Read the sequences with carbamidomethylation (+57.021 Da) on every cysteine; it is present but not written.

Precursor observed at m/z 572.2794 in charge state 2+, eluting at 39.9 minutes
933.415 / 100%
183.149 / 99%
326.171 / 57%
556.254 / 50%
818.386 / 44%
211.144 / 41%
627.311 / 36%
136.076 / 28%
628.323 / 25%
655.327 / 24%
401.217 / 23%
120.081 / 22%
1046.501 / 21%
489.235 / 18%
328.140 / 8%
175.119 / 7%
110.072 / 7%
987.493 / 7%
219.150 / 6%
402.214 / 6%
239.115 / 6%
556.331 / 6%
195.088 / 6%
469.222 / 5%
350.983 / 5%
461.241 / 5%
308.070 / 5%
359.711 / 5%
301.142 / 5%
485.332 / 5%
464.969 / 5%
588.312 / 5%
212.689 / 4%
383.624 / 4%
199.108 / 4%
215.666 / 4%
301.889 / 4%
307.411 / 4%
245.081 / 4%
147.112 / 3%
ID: PLDYVSMYR - confident
Modifications: none; Precursor error: +1.1 ppm; Share of listed intensity explained: 69%; Cleavages seen: 7 of 8; Protein match: Suppressor of fused homolog (SUFU, Q9UMX1); Taxon: Homo sapiens; Neutral mass: 1142.544 Da; Order taken from the database: M7-Y8
Labelled peaks:
| m/z | ion |
|---|---|
| 933.415 | y7 |
| 183.149 | a2 |
| 326.171 | b3 |
| 556.254 | y4 |
| 818.386 | y6 |
| 211.144 | b2 |
| 136.076 | imm. Y |
| 655.327 | y5 |
| 1046.501 | y8 |
| 489.235 | b4 |
| 175.119 | y1 |
| 469.222 | y3 |
| 461.241 | a4 |

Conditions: Sample: Homo sapiens. MS2 fragmentation method: HCD.